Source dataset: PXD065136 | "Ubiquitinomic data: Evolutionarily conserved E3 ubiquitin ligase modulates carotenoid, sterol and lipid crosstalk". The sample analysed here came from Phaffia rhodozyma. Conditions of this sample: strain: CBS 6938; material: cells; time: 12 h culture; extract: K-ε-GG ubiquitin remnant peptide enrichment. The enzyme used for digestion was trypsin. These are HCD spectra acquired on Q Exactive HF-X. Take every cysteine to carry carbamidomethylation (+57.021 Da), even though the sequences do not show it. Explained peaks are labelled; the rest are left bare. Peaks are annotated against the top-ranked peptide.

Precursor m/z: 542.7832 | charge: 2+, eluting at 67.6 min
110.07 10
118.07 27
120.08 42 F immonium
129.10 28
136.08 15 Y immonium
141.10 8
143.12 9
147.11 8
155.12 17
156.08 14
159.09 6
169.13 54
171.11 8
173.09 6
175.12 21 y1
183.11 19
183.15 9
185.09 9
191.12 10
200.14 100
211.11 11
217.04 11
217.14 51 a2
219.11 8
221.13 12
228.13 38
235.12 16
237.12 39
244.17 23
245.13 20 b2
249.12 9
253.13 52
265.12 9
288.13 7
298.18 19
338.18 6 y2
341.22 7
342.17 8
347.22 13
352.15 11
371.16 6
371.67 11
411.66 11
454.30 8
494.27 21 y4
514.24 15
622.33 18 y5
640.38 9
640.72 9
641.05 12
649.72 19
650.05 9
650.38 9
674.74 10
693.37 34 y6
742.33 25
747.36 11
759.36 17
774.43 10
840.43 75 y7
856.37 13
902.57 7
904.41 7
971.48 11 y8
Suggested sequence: LMFAQGVYR
Match confidence: near certain, 99%
Elemental formula: C50H77N13O12S | Calculated monoisotopic mass: 1083.5535 Da | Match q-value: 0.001 | Protein match: HAD-like domain (A0A0F7SWF8) | Protein positions: 60-68 | Protein's organism: Phaffia rhodozyma | Neutral mass: 1083.552 Da | Stretches of unproven order: G6-V7